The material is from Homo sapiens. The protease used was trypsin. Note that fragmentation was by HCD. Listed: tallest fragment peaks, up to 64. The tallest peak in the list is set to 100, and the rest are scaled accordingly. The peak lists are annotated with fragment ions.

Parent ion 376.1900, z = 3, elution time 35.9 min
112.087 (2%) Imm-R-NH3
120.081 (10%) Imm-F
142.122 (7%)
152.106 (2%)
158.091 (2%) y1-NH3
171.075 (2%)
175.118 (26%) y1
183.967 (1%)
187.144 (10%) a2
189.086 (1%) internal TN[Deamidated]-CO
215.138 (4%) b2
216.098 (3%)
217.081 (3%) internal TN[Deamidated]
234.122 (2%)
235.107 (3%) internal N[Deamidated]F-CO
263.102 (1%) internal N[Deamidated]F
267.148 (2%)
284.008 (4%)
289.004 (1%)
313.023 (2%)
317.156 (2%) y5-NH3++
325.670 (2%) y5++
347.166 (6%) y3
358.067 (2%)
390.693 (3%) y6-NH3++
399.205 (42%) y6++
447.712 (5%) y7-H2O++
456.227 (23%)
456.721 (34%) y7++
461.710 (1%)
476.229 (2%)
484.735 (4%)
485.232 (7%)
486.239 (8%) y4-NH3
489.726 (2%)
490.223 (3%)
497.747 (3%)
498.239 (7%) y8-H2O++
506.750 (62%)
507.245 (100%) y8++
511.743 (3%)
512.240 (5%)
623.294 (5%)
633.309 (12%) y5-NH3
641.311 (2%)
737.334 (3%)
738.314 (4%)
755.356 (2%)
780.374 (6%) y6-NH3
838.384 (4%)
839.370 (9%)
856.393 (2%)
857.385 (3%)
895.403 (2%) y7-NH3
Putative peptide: ITN[Deamidated]FFRGDR (confidence 0.90)
Formula: C50H75N15O15
Intensity explained: 62%
Protein match: Caspase-3 (CASP3, P42574)
Position in protein: 139-147
Taxon: Homo sapiens
Residues the ladder does not order: F5-R6, G7-D8